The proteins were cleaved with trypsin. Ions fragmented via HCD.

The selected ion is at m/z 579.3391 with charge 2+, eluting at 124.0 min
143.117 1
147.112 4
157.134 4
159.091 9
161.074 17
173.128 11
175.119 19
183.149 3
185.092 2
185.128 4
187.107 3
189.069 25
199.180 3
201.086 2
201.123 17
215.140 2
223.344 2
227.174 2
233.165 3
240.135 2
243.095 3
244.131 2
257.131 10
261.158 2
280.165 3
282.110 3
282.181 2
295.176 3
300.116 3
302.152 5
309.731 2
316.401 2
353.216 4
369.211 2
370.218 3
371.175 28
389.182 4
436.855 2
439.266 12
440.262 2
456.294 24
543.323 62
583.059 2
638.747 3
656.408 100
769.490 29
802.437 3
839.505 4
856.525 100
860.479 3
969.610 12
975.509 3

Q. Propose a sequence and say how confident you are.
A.
1. GMISILSPLAR [confident]

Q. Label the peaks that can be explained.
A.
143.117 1 ?
147.112 4 ?
157.134 4 int(LA-CO)
159.091 9 ?
161.074 17 a2
173.128 11 int(IS-CO)
175.119 19 y1
183.149 3 ?
185.092 2 int(SP)
185.128 4 int(LA)
187.107 3 ?
189.069 25 b2
199.180 3 int(IL-CO)
201.086 2 ?
201.123 17 int(IS)
215.140 2 ?
223.344 2 ?
227.174 2 int(IL)
233.165 3 ?
240.135 2 ?
243.095 3 ?
244.131 2 ?
257.131 10 ?
261.158 2 ?
280.165 3 ?
282.110 3 ?
282.181 2 int(PLA)
295.176 3 ?
300.116 3 ?
302.152 5 b3
309.731 2 ?
316.401 2 ?
353.216 4 ?
369.211 2 int(SPLA)
370.218 3 ?
371.175 28 b4-H2O
389.182 4 b4
436.855 2 ?
439.266 12 y4-NH3
440.262 2 ?
456.294 24 y4
543.323 62 y5
583.059 2 ?
638.747 3 ?
656.408 100 y6
769.490 29 y7
802.437 3 ?
839.505 4 y8-NH3
856.525 100 y8
860.479 3 ?
969.610 12 y9
975.509 3 ?